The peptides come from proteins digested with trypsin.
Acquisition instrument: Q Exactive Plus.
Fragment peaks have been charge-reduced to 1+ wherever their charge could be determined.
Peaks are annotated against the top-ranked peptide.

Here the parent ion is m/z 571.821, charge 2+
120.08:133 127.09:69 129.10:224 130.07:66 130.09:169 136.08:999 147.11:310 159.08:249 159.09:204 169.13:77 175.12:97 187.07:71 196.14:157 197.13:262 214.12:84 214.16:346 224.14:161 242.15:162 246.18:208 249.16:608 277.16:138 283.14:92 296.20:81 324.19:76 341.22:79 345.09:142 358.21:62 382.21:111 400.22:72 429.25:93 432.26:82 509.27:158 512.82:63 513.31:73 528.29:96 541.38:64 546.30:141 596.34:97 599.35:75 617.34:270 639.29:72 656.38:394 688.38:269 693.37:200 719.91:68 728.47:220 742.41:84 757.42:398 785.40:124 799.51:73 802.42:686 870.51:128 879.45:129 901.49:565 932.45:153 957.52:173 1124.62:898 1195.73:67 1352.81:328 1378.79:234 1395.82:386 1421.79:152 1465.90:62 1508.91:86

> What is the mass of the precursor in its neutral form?
In daltons, 1141.627, from (m/z − 1.00728) × 2.

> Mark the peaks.
- 147.11: y1 +K
- 246.18: y2 +V
- 432.26: y3 +W
- 546.30: y4 +N
- 617.34: y5 +A
- 688.38: y6 +A
- 802.42: y7 +N
- 901.49: y8 +V
- 242.15: b2 +QL
- 341.22: b3 +V
- 129.10: y1-H2O
- 130.09: y1-NH3
- 528.29: y4-H2O
- 785.40: y7-NH3
- 224.14: b2-H2O
- 324.19: b3-NH3
- 509.27: b5-NH3
- 693.37: b7-H2O
- 879.45: b8-H2O
- 214.16: a2
- 159.09: immonium W

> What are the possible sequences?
{"QLVNAANWVK": 0.99}

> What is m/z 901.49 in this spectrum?
Peak m/z 901.49 -> y8: the last 8 residues (VNAANWVK), charge 1+.

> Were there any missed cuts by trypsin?
None present.

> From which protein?
YicC family protein (DA103_00630, A0A2T4Y6E4), residues 87 to 96 (not unique: other genes encoding it, 8).

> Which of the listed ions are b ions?
b2 and b3.